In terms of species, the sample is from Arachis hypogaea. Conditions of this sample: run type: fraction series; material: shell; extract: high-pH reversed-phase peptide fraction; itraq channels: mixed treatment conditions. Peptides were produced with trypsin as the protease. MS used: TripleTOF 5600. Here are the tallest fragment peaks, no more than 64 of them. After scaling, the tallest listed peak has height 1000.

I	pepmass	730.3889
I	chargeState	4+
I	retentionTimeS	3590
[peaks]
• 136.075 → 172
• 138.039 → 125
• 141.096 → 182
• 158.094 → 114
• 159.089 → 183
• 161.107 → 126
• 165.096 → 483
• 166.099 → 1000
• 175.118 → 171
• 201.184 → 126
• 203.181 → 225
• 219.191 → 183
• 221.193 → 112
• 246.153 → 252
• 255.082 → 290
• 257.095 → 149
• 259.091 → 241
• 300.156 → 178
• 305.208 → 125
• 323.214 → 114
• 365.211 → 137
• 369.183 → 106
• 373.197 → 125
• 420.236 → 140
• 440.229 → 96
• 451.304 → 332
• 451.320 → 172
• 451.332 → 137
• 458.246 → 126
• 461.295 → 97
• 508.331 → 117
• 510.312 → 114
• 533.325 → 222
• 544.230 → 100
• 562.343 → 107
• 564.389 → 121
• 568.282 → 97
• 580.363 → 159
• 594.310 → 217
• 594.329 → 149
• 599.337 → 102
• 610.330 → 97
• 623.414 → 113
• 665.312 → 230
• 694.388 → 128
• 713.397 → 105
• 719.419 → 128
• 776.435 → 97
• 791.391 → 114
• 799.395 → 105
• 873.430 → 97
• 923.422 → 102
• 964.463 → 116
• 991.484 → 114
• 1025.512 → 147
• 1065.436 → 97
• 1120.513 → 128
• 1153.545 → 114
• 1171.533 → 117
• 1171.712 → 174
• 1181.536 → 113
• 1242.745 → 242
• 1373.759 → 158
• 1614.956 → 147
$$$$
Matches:
1. [+304.2054]-RQLVDVVGAMLQIAEAESLEEGTR (0.90)
Modified residues: an iTRAQ 8-plex tag on the N-terminus
Elemental formula: C117[13C]7H212N35[15N]O42S
Share of listed intensity explained: 11%
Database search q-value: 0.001
Observed mass: 2917.526 Da
Annotated peaks:
m/z 175.12: y1
m/z 791.39: y7
m/z 991.48: y9
m/z 1120.51: y10
m/z 1171.71: b8
m/z 1242.75: b9
m/z 1614.96: b12
m/z 158.09: y1-NH3